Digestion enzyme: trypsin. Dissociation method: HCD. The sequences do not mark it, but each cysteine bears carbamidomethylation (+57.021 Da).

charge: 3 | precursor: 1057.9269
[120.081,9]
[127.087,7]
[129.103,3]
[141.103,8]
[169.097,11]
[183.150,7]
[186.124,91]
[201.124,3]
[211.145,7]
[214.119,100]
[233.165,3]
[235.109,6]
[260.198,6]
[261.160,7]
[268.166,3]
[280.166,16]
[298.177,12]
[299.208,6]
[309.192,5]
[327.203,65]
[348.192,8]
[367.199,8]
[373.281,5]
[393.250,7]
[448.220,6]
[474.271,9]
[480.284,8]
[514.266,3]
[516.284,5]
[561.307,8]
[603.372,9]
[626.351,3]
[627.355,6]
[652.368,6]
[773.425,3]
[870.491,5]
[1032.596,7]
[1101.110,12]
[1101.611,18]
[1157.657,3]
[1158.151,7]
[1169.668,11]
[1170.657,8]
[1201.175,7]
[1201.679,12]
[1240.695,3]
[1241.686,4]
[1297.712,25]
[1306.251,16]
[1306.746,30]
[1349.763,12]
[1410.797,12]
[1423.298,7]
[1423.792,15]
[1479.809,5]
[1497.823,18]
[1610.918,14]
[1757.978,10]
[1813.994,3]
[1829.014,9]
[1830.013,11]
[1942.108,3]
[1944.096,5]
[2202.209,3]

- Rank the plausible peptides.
  NVIFSPLSISTALAFLSLGAHNTTLTEILK
Match confidence: 99%

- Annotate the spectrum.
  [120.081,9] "imm. F"
[127.087,7] "?"
[129.103,3] "y1-H2O+"
[141.103,8] "?"
[169.097,11] "?"
[183.150,7] "internal PL-CO"
[186.124,91] "a2+"
[201.124,3] "internal LS"
[211.145,7] "internal PL"
[214.119,100] "b2+"
[233.165,3] "internal IF-CO"
[235.109,6] "internal FS"
[260.198,6] "y2+"
[261.160,7] "internal IF"
[268.166,3] "?"
[280.166,16] "internal SPL-H2O"
[298.177,12] "internal SPL"
[299.208,6] "a3+"
[309.192,5] "b3-H2O+"
[327.203,65] "b3+"
[348.192,8] "internal IFS"
[367.199,8] "?"
[373.281,5] "y3+"
[393.250,7] "?"
[448.220,6] "?"
[474.271,9] "b4+"
[480.284,8] "?"
[514.266,3] "?"
[516.284,5] "?"
[561.307,8] "b5+"
[603.372,9] "y5+"
[626.351,3] "?"
[627.355,6] "?"
[652.368,6] "?"
[773.425,3] "?"
[870.491,5] "y16-H2O++"
[1032.596,7] "y9+"
[1101.110,12] "y21++"
[1101.611,18] "y21++ M+1"
[1157.657,3] "y22++"
[1158.151,7] "y22++ M+1"
[1169.668,11] "y10+"
[1170.657,8] "?"
[1201.175,7] "y23++"
[1201.679,12] "y23++ M+1"
[1240.695,3] "y11+"
[1241.686,4] "?"
[1297.712,25] "y12+"
[1306.251,16] "y25++"
[1306.746,30] "y25++ M+1"
[1349.763,12] "y26++"
[1410.797,12] "y13+"
[1423.298,7] "y27++"
[1423.792,15] "y27++ M+1"
[1479.809,5] "?"
[1497.823,18] "y14+"
[1610.918,14] "y15+"
[1757.978,10] "y16+"
[1813.994,3] "?"
[1829.014,9] "y17+"
[1830.013,11] "y17+ M+1"
[1942.108,3] "y18+"
[1944.096,5] "?"
[2202.209,3] "?"

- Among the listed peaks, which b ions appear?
  b2, b3, b4 and b5.